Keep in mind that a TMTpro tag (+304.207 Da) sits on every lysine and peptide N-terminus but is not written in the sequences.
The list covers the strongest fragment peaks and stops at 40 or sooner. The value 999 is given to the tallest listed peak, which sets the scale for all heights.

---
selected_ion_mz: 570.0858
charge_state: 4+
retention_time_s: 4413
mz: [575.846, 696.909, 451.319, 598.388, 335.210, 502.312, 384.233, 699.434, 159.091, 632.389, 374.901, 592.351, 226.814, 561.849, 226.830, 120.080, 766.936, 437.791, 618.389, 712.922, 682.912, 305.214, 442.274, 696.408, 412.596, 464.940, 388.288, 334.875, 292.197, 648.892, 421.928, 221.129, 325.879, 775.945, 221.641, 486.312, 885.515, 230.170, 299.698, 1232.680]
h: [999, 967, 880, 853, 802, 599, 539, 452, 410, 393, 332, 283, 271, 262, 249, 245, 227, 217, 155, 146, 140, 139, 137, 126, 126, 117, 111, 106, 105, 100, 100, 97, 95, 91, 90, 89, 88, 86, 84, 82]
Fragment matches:
y1+ +K	451.319
y2+ +F	598.388
y2++	299.698
y3+ +T	699.434
y4+ +W	885.515
b1+ +H	442.274
b1++	221.641
b2++ +K	437.791
b2+++	292.197
b3++ +E	502.312
b3+++	335.210
b4++ +F	575.846
b4+++	384.233
b5++ +I	632.389
b5+++	421.928
b6++ +E	696.909
b6+++	464.940
F immonium	120.080
W immonium	159.091
intact tag	305.214
Candidate peptides: {"HKEFIEWTFK": "99%"}
Modifications: only the fixed ones
Molecular formula: C91[13C]21H168N18[15N]6O25
Calculated monoisotopic mass: 2276.3139 Da
Source protein: Uncharacterized protein (Bd3477, Q6MHR3)
Location: 177-186
Taxon: Bdellovibrio bacteriovorus
Observed mass: 2276.314 Da

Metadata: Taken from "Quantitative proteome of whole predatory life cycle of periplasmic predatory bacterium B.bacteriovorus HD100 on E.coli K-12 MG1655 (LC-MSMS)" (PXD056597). Sample species: Bdellovibrio bacteriovorus HD100. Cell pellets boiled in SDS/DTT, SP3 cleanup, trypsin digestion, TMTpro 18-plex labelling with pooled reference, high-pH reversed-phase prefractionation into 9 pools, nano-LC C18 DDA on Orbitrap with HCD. Recorded for this sample: strain: HD100 and K-12 MG1655; material: cell pellet; genotype: wild type; medium: Ca/HEPES buffer. Cleaved with trypsin. Analysis was carried out on Orbitrap Fusion Lumos.